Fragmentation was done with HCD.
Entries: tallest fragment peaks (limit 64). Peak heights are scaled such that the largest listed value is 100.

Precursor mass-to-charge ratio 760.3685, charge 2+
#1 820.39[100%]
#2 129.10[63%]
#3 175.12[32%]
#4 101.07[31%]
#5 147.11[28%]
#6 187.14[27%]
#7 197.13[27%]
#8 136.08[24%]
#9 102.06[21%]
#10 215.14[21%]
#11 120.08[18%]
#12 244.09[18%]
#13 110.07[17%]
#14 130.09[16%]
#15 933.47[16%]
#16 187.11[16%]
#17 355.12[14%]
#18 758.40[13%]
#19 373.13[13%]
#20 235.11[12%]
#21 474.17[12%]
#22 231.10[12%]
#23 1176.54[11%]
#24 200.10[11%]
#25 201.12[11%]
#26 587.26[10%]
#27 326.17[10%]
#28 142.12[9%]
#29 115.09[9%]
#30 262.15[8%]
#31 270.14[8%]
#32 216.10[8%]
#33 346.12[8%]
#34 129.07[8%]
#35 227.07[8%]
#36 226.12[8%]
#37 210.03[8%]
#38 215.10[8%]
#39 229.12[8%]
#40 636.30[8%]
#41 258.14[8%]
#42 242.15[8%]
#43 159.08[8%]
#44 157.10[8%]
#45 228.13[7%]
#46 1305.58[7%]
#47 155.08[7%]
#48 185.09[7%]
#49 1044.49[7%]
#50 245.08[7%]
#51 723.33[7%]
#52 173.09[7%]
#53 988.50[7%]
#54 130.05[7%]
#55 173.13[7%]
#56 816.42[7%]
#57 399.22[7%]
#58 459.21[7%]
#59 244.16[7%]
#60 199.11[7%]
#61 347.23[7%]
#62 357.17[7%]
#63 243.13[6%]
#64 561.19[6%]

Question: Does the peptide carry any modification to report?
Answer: Yes, the peptide is modified: carbamidomethylation on C9.

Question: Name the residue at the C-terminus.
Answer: Lysine (K).

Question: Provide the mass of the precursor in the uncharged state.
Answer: 1518.722 Da, i.e. (m/z − 1.00728) × 2.

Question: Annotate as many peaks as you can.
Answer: 147.11 -> y1 | 347.23 -> y3 | 636.30 -> y5 | 723.33 -> y6 | 820.39 -> y7 | 933.47 -> y8 | 1176.54 -> y10 | 1305.58 -> y11 | 215.14 -> b2 | 459.21 -> b4 | 587.26 -> b5 | 129.10 -> y1-H2O | 130.09 -> y1-NH3 | 1044.49 -> y9-NH3 | 197.13 -> b2-H2O | 326.17 -> b3-H2O | 187.14 -> a2 | 346.12 -> internal TED | 355.12 -> internal EDQ-H2O | 357.17 -> internal DQL | 373.13 -> internal EDQ | 474.17 -> internal PSC(+57.02)E | 561.19 -> internal PSC(+57.02)ES | 101.07 -> imm. Q | 102.06 -> imm. E

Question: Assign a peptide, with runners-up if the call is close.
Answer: LTEDQLPSC(+57.02)ESLK (0.99)

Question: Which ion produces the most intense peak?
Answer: The peak at m/z 820.39 is the ion y7, which here means the last 7 residues (PSCESLK), charge 1+.

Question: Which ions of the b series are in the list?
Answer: b2, b4 and b5.

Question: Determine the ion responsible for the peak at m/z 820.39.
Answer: m/z 820.39 is identified as y7, representing the last 7 residues (PSCESLK), charge 1+.

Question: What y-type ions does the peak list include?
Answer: y1, y3, y5, y6, y7, y8, y10 and y11.